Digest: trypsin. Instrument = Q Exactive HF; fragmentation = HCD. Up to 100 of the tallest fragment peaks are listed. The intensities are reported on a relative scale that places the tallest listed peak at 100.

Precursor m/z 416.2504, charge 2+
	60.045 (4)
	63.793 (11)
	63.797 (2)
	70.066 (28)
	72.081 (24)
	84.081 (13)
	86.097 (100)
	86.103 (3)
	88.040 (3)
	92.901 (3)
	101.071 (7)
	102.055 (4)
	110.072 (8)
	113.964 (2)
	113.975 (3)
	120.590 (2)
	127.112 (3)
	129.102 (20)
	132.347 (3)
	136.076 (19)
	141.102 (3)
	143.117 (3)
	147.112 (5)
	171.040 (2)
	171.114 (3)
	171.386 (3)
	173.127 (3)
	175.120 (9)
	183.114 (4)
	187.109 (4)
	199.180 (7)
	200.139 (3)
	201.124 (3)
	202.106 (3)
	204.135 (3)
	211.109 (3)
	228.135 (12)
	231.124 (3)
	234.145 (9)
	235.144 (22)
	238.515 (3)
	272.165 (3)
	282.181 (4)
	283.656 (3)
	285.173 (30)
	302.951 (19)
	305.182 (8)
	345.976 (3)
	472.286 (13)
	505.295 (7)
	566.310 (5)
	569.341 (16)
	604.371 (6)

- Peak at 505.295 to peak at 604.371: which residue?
  Taking the difference yields 99.076, in agreement with valine (V), residue mass 99.068.

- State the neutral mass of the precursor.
  The calculation (m/z − 1.00728) × 2 returns 830.486 Da.

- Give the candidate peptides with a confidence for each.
  LNVSLASK, probability 98%

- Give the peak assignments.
  * 60.045 = imm S
* 72.081 = imm V
* 84.081 = imm K-NH3
* 86.097 = imm L/I
* 129.102 = y1-H2O
* 147.112 = y1
* 200.139 = a2
* 201.124 = y4-NH3^2
* 211.109 = b2-NH3
* 228.135 = b2
* 234.145 = y2
* 305.182 = y3
* 505.295 = y5
* 604.371 = y6

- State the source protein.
  Shugoshin 2 (SGO2, Q562F6), residues 31 to 38.

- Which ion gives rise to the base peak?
  m/z 86.097 is labelled imm L/I, which refers to the immonium ion of leucine or isoleucine.